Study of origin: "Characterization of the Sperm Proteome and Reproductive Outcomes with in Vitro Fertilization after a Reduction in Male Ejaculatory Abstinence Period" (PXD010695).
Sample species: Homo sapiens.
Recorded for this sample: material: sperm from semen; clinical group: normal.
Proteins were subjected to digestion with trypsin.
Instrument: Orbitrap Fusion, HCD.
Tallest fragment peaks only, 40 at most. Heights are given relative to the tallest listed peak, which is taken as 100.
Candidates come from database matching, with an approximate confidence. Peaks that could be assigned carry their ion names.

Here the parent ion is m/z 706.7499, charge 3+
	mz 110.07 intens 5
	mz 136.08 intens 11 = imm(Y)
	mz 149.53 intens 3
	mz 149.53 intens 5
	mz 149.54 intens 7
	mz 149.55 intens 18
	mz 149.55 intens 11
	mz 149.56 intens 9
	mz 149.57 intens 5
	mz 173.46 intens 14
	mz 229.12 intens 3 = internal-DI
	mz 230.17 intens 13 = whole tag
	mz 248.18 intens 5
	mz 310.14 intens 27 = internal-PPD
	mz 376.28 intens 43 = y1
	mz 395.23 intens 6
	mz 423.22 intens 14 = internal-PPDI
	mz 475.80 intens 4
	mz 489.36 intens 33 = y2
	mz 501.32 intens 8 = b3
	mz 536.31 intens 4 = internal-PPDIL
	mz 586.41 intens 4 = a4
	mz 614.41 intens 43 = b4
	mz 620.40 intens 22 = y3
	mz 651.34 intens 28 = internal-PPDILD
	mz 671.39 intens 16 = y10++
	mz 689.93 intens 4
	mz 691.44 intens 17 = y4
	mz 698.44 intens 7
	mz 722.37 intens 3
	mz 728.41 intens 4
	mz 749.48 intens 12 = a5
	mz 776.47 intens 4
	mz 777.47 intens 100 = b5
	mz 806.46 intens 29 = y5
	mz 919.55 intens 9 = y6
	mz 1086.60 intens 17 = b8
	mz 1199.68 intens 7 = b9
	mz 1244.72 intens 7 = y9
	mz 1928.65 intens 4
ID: (tmt)-GLTLYPPDILDAMLK(tmt) (0.99)
Modified residues: a TMT 6/10/11-plex tag on the N-terminus and a TMT 6/10/11-plex tag on K15
Error: +3.1 ppm
Intensity explained: 80%
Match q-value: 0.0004
Source protein: Cilia- and flagella-associated protein 65 (CFAP65, Q6ZU64)
Organism: Homo sapiens
Order taken from the database: G1-T3, P7-D8